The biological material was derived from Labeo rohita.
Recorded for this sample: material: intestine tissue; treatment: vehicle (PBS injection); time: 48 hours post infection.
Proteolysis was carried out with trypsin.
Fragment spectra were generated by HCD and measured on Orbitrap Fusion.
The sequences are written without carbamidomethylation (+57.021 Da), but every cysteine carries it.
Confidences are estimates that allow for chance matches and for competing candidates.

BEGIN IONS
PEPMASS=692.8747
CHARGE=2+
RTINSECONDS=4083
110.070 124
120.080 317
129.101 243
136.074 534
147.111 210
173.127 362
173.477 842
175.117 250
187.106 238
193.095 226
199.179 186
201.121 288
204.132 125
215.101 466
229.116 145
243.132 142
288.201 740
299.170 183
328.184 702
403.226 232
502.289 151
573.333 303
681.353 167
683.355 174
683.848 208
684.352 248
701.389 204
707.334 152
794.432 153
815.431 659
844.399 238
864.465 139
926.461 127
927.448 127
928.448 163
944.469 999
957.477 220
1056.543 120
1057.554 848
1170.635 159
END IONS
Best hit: VDILENQAVDLR (99%)
PTMs: none
Theoretical neutral mass: 1383.7358 Da
Mass error: -0.7 ppm
Intensity explained: 60%
Cleavages seen: 10 of 11
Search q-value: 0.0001
Protein: glutathione transferase (ROHU_018501, A0A498LT46)
Taxon: Labeo rohita
Interpreted peaks:
  175.12 y1
  288.20 y2
  403.23 y3
  502.29 y4
  573.33 y5
  701.39 y6
  815.43 y7
  944.47 y8
  1057.55 y9
  1170.64 y10
  215.10 b2
  328.18 b3
  684.35 b6
  926.46 y8-H2O
  927.45 y8-NH3
  187.11 a2
  201.12 int. DI-CO
  229.12 int. DI
  243.13 int. LE
  299.17 int. QAV